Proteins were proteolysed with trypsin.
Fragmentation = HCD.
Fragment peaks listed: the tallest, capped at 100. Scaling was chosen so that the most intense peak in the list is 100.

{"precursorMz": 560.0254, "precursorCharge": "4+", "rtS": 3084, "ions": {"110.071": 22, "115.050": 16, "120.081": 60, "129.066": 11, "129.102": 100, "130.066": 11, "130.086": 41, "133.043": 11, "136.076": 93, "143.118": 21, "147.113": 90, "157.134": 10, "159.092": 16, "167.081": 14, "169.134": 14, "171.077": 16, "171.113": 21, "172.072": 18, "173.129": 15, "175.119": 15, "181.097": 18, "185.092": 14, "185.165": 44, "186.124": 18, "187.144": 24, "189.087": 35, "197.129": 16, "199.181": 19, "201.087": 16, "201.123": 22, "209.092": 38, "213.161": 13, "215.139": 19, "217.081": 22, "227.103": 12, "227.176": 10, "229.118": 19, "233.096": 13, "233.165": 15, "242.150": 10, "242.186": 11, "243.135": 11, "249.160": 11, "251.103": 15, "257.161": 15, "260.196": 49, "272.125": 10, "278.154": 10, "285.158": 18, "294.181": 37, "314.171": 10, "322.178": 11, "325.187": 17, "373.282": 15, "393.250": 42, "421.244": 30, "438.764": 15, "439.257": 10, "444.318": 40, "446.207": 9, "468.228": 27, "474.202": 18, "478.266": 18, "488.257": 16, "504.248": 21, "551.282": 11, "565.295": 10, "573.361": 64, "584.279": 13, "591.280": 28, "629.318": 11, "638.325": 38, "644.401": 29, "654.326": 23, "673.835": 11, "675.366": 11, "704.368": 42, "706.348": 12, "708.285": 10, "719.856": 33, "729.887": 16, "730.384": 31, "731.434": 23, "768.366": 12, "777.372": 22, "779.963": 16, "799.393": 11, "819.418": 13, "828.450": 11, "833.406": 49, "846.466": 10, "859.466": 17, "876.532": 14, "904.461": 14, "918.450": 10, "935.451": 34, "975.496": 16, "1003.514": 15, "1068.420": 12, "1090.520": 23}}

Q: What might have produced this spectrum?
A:
1) EPIVGSTDYGKDEDSAEALLK, probability 99%

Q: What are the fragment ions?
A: 129.102 (y(1)-H2O), 130.086 (y(1)-NH3), 136.076 (imm(Y)), 147.113 (y(1)), 187.144 (y(3)++), 209.092 (b(2)-H2O), 227.103 (b(2)), 242.186 (y(2)-H2O), 260.196 (y(2)), 272.125 (AEA internal), 314.171 (EAL internal), 322.178 (b(3)-H2O), 373.282 (y(3)), 421.244 (b(4)-H2O), 439.257 (b(4)), 444.318 (y(4)), 478.266 (b(5)-H2O), 488.257 (y(9)++), 565.295 (b(6)-H2O), 573.361 (y(5)), 629.318 (y(12)-H2O++), 638.325 (y(12)++), 644.401 (y(6)), 719.856 (y(13)++), 731.434 (y(7)), 768.366 (y(14)-H2O++), 777.372 (y(14)++), 799.393 (b(8)), 828.450 (y(8)-H2O), 846.466 (y(8)), 975.496 (y(9)), 1090.520 (y(10))

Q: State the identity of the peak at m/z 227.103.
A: m/z 227.103, ion b(2), the first 2 residues (EP), charge 1+.

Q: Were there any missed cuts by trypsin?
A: 1 found, after K11.